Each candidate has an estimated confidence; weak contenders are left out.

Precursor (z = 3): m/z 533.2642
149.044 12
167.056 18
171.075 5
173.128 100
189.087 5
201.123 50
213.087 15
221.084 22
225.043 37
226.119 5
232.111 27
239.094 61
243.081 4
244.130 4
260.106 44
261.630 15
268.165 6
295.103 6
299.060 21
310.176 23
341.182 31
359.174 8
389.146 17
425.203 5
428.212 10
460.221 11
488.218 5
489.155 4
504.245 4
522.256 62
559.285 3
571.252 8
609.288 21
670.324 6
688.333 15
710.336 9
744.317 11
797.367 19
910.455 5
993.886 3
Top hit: TVVC[Carbamidomethyl]VELSTSPDKY - 99%
Formula: C69H112N16O25S
Calculated mass: 1596.7705 Da
Matched intensity: 71%
Backbone bonds with an ion: 10 of 13
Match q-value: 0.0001
Observed mass: 1596.771 Da
Residues the ladder does not order: T1-V2, V3-C4, K13-Y14
Interpreted peaks: internal-ST-H2O (171.08), a2 (173.13), internal-ST (189.09), b2 (201.12), internal-PD (213.09), internal-VC[Carbamidomethyl]-CO (232.11), internal-DK (244.13), internal-VC[Carbamidomethyl] (260.11), y4^2 (261.63), y2 (310.18), internal-PDK (341.18), internal-VVC[Carbamidomethyl] (359.17), internal-C[Carbamidomethyl]VE (389.15), y3 (425.20), internal-SPDK (428.21), b4 (460.22), internal-VC[Carbamidomethyl]VE (488.22), y4-H2O (504.25), y4 (522.26), b5 (559.29), y5 (609.29), b6-H2O (670.32), b6 (688.33), y6 (710.34), y7 (797.37), y8 (910.46)

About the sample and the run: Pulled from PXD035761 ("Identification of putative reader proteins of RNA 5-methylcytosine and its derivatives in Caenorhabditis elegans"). Source organism: Caenorhabditis elegans. Conditions of this sample: material: whole worm lysate, RNA bait pulldown; time: gravid adult; medium: NGM plates with E. coli HB101. The digestion used trypsin. MS used: Q Exactive. These are deconvoluted peaks, so an ion of higher charge, the precursor included, can appear at its 1+ m/z.